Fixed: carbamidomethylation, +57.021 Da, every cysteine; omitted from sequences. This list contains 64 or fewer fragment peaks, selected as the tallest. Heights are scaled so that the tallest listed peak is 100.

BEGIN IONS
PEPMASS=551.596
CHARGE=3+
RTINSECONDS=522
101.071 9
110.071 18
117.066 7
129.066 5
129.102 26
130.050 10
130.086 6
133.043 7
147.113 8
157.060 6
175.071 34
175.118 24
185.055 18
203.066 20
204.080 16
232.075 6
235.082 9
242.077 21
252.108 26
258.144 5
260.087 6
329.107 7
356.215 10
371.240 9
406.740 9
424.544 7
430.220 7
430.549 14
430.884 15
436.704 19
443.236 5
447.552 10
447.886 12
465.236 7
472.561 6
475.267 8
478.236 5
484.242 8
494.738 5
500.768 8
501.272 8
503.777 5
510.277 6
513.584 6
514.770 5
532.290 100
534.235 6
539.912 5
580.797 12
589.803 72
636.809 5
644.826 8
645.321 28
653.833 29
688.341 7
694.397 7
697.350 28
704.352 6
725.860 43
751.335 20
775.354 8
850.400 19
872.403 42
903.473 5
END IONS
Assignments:
mz,ion
175.118,y(1)
371.240,y(3)
356.215,y(6)++
406.740,y(7)++
475.267,y(8)++
503.777,y(9)++
532.290,y(10)++
589.803,y(11)++
653.833,y(12)++
697.350,y(13)++
465.236,y(13)+++
725.860,y(14)++
484.242,y(14)+++
203.066,b(2)
260.087,b(3)
694.397,y(6)-NH3
580.797,y(11)-H2O++
644.826,y(12)-H2O++
645.321,y(12)-NH3++
688.341,y(13)-H2O++
185.055,b(2)-H2O
242.077,b(3)-H2O
329.107,b(4)-H2O
175.071,a(2)
252.108,internal GGH
101.071,immonium Q
110.071,immonium H
Call: DSGSQDGGHTPSRPVR 0.99
Modifications: none; Elemental formula: C65H105N25O26; Calculated monoisotopic mass: 1651.7663 Da; Bond coverage: 11 of 15; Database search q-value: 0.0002; Measured neutral mass: 1651.766 Da

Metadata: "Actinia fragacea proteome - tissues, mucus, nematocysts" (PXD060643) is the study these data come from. Sample: Actinia fragacea. Sample details: material: nematocysts; extract: SDT buffer protein extract, trypsin digest. The proteins underwent trypsin digestion. Instrument | Q Exactive HF.